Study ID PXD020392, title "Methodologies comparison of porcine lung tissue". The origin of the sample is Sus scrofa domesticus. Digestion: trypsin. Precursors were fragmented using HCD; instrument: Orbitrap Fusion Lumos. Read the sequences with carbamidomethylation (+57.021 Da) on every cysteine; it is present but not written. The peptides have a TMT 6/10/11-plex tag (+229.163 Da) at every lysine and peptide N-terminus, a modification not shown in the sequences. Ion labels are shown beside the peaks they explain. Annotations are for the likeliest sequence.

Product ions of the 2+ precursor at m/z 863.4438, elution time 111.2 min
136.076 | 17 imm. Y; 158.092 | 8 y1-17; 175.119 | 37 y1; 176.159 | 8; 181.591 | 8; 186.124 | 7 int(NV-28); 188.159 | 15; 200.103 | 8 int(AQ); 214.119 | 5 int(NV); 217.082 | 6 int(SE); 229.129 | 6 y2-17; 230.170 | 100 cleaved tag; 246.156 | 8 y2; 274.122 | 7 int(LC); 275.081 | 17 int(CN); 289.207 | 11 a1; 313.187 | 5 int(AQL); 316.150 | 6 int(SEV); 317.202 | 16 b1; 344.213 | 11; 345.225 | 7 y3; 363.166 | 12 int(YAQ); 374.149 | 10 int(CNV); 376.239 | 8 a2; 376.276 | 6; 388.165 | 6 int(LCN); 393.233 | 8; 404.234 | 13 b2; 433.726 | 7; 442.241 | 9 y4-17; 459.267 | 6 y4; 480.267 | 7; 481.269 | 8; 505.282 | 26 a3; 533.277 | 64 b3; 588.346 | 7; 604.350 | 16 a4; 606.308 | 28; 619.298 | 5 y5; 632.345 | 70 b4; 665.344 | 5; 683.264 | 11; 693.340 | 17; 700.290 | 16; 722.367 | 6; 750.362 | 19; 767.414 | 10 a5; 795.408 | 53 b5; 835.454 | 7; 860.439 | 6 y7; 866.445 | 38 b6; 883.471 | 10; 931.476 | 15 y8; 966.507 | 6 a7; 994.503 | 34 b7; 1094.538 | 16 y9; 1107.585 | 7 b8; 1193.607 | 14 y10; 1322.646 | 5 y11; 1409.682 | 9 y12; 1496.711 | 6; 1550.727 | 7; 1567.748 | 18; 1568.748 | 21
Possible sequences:
* SSEVYAQLCNVAR - very high
PTMs: only the fixed ones
Elemental formula: C70[13C]4H121N20[15N]O24S
Explained intensity: 74%
Observed mass: 1724.873 Da
Order not fixed by the main ion series: none